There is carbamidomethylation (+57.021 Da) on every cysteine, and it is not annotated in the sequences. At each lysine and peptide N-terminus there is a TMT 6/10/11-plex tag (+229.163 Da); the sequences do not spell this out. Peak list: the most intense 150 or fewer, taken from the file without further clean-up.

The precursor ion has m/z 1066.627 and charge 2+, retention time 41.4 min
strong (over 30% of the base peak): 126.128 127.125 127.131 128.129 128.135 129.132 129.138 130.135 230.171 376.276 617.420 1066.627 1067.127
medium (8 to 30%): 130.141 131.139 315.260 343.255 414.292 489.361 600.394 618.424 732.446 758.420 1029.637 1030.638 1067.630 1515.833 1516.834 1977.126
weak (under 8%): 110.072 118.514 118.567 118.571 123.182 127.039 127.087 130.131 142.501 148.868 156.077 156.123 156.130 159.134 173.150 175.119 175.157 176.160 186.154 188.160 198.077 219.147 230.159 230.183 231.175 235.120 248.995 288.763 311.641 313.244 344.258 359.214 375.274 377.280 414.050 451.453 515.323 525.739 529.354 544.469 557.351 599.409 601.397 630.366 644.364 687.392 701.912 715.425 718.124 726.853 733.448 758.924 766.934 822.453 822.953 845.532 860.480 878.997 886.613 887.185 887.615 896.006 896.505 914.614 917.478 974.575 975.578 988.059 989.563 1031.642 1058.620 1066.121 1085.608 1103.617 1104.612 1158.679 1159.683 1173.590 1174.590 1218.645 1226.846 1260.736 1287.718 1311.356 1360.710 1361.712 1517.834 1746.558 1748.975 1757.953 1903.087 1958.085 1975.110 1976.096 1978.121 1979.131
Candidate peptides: {"IAE[Methyl]KDEEIDQLK": "90%"}
Mods: methylation on E3
Molecular formula: C86[13C]12H165N18[15N]3O30
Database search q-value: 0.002
Neutral mass: 2131.239 Da
Residues the ladder does not order: none
Peaks accounted for: 230.171 is intact tag, 127.131 is reporter ion, 1067.127 is prec^2+ iso1, 127.125 is reporter ion, 130.135 is reporter ion, 126.128 is reporter ion, 129.138 is reporter ion, 1066.627 is prec^2+, 128.129 is reporter ion, 128.135 is reporter ion, 376.276 is y(1), 617.420 is y(3), 129.132 is reporter ion, 130.141 is reporter ion, 1067.630 is prec^2+ iso2, 343.255 is b(1), 131.139 is reporter ion, 1029.637 is b(5), 1515.833 is b(9), 414.292 is b(2), 1516.834 is b(9) iso1, 618.424 is y(3) iso1, 315.260 is a(1), 489.361 is y(2), 758.420 is b(9)^2+, 600.394 is y(3)-17, 732.446 is y(4), 1030.638 is b(5) iso1, 557.351 is b(3), 231.175 is intact tag iso1, 377.280 is y(1) iso1, 1103.617 is y(7), 601.397 is y(3)-17 iso1, 758.924 is b(9)^2+ iso1, 1287.718 is b(7), 845.532 is y(5), 1517.834 is b(9) iso2, 1218.645 is y(8), 914.614 is b(4), 1158.679 is b(6), 599.409 is y(3)-18, 1159.683 is b(6) iso1, 974.575 is y(6), 644.364 is b(7)^2+, 733.448 is y(4) iso1, 1085.608 is y(7)-18, 1031.642 is b(5) iso2, 344.258 is b(1) iso1, 975.578 is y(6) iso1, 1104.612 is y(7) iso1, 822.953 is b(10)^2+ iso1, 822.453 is b(10)^2+, 529.354 is a(3), 687.392 is AE[Methyl]KD internal, 878.997 is b(11)^2+, 886.613 is a(4), 715.425 is y(4)-17, 130.131 is reporter ion

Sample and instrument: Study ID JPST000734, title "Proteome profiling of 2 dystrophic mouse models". Material from Mus musculus was analysed. Sample conditions: strain: C57BL/6 background; material: tibialis anterior muscle; health: mixed: healthy and Duchenne muscular dystrophy models; time: 80 weeks of age; multiplexed genotypes: wild type, mdx, mdx52 (3 mice each); fraction: IEF fraction 45. Protease for the digest: trypsin. Run on Q Exactive, fragmented with HCD.